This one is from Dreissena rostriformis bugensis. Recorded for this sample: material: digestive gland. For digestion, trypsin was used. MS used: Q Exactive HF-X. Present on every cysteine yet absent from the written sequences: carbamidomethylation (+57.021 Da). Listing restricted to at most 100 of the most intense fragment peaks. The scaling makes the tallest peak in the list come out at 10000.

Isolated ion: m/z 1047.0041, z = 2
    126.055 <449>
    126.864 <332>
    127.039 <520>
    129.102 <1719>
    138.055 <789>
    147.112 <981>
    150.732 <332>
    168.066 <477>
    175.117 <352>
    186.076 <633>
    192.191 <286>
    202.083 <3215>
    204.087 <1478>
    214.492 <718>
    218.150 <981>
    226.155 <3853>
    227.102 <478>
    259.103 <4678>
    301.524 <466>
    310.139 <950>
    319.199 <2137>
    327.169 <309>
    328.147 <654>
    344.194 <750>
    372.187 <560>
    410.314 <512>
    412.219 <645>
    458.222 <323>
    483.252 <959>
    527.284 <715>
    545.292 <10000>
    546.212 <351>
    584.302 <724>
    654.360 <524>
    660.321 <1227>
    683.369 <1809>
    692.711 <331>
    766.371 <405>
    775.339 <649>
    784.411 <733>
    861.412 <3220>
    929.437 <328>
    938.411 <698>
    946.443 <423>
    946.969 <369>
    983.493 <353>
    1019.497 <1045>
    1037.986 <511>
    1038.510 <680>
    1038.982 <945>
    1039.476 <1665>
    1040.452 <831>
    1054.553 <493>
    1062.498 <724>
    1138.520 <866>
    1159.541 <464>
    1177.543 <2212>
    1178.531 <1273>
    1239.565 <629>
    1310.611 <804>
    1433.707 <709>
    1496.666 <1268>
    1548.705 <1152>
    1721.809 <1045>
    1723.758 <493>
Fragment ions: {"y1": 147.112, "y2": 218.150, "y3": 319.199, "y5": 545.292, "y6": 660.321, "y7": 775.339, "y8": 938.411, "y9": 1039.476, "y10": 1138.520, "y11": 1239.565, "y12": 1310.611, "y14": 1496.666, "y16": 1721.809, "y16²⁺": 861.412, "b2": 202.083, "b3": 259.103, "b4": 372.187, "b7": 654.360, "b11": 1054.553, "b14": 1433.707, "b15": 1548.705, "y1-H2O": 129.102, "y5-H2O": 527.284, "b8-NH3": 766.371, "b18-H2O²⁺": 929.437, "a4": 344.194, "p-H2O²⁺": 1037.986, "int PK": 226.155, "int PE": 227.102, "int PKGE": 412.219, "int PKGEA": 483.252, "int PKGEAT": 584.302}
Potential peptides:
- NSGLPKGEATVTYDDPETAK - 99%
Modifications: none
Formula: C89H141N23O35
Calculated monoisotopic mass: 2091.9960 Da
Error: -1.1 ppm
Share of listed intensity explained: 68%
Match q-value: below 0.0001